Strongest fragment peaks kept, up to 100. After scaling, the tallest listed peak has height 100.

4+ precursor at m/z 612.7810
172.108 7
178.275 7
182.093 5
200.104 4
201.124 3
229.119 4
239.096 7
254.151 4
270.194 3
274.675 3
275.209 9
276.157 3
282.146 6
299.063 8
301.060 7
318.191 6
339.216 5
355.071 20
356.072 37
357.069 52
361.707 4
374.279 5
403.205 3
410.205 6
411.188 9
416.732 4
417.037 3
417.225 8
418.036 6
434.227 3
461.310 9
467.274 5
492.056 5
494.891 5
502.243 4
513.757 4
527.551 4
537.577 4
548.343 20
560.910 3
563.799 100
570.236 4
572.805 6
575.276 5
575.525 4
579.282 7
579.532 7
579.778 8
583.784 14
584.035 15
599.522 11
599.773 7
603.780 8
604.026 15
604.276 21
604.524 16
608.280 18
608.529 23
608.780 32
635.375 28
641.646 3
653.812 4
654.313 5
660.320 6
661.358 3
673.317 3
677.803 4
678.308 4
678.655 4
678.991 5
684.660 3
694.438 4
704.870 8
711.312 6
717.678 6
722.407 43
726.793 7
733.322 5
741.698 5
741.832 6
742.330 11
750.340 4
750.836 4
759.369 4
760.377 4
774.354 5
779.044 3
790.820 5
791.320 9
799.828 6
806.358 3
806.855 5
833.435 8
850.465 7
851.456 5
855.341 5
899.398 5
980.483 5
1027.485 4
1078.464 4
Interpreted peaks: nothing assigned
Proposed peptide: no confident match
Observed mass: 2447.095 Da

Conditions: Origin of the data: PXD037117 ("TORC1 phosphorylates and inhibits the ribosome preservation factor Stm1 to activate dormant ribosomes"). The study covers Saccharomyces cerevisiae and Homo sapiens. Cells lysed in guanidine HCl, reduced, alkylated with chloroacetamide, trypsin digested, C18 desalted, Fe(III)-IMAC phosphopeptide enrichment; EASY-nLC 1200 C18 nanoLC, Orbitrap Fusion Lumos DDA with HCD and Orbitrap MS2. The sample: extract: phosphopeptides (Fe(III)-IMAC enrichment). Instrument for these spectra: Orbitrap Fusion Lumos.